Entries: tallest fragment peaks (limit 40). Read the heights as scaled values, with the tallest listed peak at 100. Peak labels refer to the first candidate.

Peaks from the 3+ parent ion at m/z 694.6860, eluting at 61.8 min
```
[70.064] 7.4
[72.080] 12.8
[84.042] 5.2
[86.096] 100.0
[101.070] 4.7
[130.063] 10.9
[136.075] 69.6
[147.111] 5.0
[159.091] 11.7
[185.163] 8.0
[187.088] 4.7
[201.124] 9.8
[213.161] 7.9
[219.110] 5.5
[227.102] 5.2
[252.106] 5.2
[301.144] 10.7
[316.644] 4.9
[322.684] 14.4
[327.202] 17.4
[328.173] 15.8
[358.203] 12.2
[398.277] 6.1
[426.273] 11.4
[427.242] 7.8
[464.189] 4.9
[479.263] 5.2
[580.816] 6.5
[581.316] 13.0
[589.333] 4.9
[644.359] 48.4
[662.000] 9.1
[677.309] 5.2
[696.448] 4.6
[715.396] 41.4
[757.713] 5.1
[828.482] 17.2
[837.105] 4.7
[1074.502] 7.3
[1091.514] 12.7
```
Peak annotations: 147.111 y1 | 644.359 y6 | 322.684 y6^2 | 715.396 y7 | 358.203 y7^2 | 828.482 y8 | 213.161 b2 | 327.202 b3 | 426.273 b4 | 589.333 b5 | 1091.514 b9 | 201.124 y2-17 | 1074.502 b9-17 | 185.163 a2 | 398.277 a4 | 464.189 internal YNW | 70.064 Imm-P | 72.080 Imm-V | 86.096 Imm-L/I | 136.075 Imm-Y | 159.091 Imm-W
Likeliest peptide: VLNVYNWSDYIAPDTIAK
Confidence: low
Also possible: VLNVYNWSDYIAPETVAK, low
More than one peptide fits the precursor and some of the fragments.
Precursor neutral mass: 2081.036 Da

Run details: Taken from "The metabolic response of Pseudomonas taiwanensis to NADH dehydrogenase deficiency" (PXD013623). Sample species: Pseudomonas taiwanensis. Cells sampled at OD600 0.5, 2.5 and after glucose depletion; proteins extracted from biomass and prepared for shotgun proteomics by a published protocol; LC-MS on an Agilent 6550 iFunnel Q-TOF. Conditions of this sample: strain: VLB120; material: cells. Proteolysis was carried out with trypsin. The spectra were recorded on 6550 iFunnel Q-TOF LC/MS.